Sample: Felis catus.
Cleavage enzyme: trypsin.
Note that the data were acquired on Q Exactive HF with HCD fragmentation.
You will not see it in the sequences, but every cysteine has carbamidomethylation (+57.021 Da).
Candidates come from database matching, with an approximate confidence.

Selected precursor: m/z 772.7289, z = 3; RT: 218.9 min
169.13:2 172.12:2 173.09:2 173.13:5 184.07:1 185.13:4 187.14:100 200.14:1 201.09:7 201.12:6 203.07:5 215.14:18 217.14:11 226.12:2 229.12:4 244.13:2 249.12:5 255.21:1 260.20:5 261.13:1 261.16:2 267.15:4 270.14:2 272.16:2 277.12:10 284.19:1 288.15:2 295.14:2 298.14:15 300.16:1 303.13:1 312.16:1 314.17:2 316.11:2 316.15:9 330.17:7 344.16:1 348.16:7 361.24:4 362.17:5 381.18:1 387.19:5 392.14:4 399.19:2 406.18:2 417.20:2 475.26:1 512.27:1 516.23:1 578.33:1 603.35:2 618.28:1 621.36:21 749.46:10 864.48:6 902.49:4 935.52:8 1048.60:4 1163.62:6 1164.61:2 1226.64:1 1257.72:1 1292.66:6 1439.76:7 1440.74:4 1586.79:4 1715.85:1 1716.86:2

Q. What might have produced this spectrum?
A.
  TLDSLAEFFEDLADKPYTLK | confident

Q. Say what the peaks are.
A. 187.14 -> a2, 621.36 -> y5, 215.14 -> b2, 298.14 -> int LDS-H2O, 277.12 -> int EF, 749.46 -> y6, 316.15 -> int LDS, 935.52 -> y8, 1439.76 -> y12, 201.09 -> int AE, 348.16 -> int AEF, 330.17 -> b3, 1292.66 -> y11, 864.48 -> y7, 201.12 -> int SL, 1163.62 -> y10, 203.07 -> int DS, 249.12 -> int EF-CO, 362.17 -> int PYT, 260.20 -> y2, 173.13 -> int SL-CO, 387.19 -> int DSLA, 267.15 -> int FF-CO, 392.14 -> int FED, 361.24 -> y3, 1586.79 -> y13, 1048.60 -> y9, 185.13 -> int LA, 229.12 -> int LD, 295.14 -> int FF, 244.13 -> int DK, 399.19 -> b4-H2O, 173.09 -> int AE-CO, 603.35 -> y5-H2O, 417.20 -> b4, 1716.86 -> y14 isotope, 314.17 -> int LAE, 272.16 -> int SLA, 300.16 -> int DLA, 512.27 -> b5-H2O, 475.26 -> int PYTL, 344.16 -> int PYT-H2O, 312.16 -> b3-H2O, 1715.85 -> y14

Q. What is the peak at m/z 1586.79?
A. At m/z 1586.79 the ion is y13, which denotes the last 13 residues (FFEDLADKPYTLK), charge 1+.

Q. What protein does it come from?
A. Tight junction protein 2 (TJP2, A0ABI7ZKL8), residues 27 to 46.

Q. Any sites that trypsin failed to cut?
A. The peptide contains none.

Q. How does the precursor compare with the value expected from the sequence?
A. The calculated m/z equals 772.7264; accordingly, the error equals +3.3 ppm.